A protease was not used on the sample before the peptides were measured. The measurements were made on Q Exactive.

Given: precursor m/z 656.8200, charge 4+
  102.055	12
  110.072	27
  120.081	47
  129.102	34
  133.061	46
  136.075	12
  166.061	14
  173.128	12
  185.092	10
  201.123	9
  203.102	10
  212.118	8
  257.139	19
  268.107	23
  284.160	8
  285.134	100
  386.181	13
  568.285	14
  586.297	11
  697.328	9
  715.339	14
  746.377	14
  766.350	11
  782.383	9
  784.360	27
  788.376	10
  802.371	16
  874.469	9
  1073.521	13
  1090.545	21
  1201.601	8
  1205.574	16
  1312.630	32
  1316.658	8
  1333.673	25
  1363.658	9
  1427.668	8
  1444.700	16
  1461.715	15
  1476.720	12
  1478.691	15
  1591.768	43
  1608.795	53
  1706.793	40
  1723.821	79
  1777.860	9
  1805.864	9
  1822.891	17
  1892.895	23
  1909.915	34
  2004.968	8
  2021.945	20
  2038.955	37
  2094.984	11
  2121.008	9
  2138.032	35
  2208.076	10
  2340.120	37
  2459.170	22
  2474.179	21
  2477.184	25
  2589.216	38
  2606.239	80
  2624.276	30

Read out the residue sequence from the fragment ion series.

Neutral precursor mass: 2623.251 Da, from m/z 656.8200 at charge 4+.

y ladder, read from the C-terminal end, beginning with water plus a proton (19.018):
y1 133.061: +114.043 = N
y ion 746.377: +613.316 = residues left unassigned
y ion 874.469: +128.092 = K
y ion 1090.545: +216.076 = a gap that could be D + T, or E + S
y ion 1205.574: +115.029 = D
y ion 1333.673: +128.099 = K
y ion 1461.715: +128.042 = Q
y ion 1608.795: +147.080 = F
y ion 1723.821: +115.026 = D
y ion 1822.891: +99.070 = V
y ion 1909.915: +87.024 = S
y ion 2038.955: +129.040 = E
y ion 2138.032: +99.077 = V
y ion 2340.120: +202.088 = a gap that could be A + M, or T + T
y ion 2477.184: +137.064 = H
Difference between MH+ and the last y ion: 147.07 = F

b series, read from the N-terminus, starting from a proton (1.007):
b2 285.134: +284.127 = a gap that could be F + H
b3 386.181: +101.047 = T
b5 586.297: +200.116 = a gap that could be L/I + S, or T + V
b6 715.339: +129.042 = E
b7 802.371: +87.032 = S

b 386.181 plus y 2138.032 differs from the neutral mass plus two protons by 101.05 = T

These singly charged ions give only part of the sequence: FHTTVESVDFQKD[216.076 Da]K[613.316 Da]N.

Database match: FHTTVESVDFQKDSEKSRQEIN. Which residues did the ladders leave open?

SE weighs 216.075, for the gap of 216.076.
SRQEI weighs 613.318, for the gap of 613.316.
Calculated mass 2623.251 Da; observed 2623.251 Da.

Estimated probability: 0.99
Peak labels: y1 133.061, y6 746.377, y7 874.469, y9 1090.545, y10 1205.574, y11 1333.673, y12 1461.715, y13 1608.795, y14 1723.821, y15 1822.891, y16 1909.915, y17 2038.955, y18 2138.032, y20 2340.120, y21 2477.184, b2 285.134, b3 386.181, b5 586.297, b6 715.339, b7 802.371, y9-NH3 1073.521, y12-NH3 1444.700, y13-NH3 1591.768, y14-NH3 1706.793, y15-NH3 1805.864, y16-NH3 1892.895, y17-NH3 2021.945, y18-NH3 2121.008, y21-H2O 2459.170, b5-H2O 568.285, b6-H2O 697.328, b7-H2O 784.360, b21-H2O 2474.179, a2 257.139, parent 2+ 1312.630, internal TV-CO 173.128, internal TT-H2O 185.092, internal TV 201.123, internal TT 203.102, Imm-E 102.055, Imm-H 110.072, Imm-F 120.081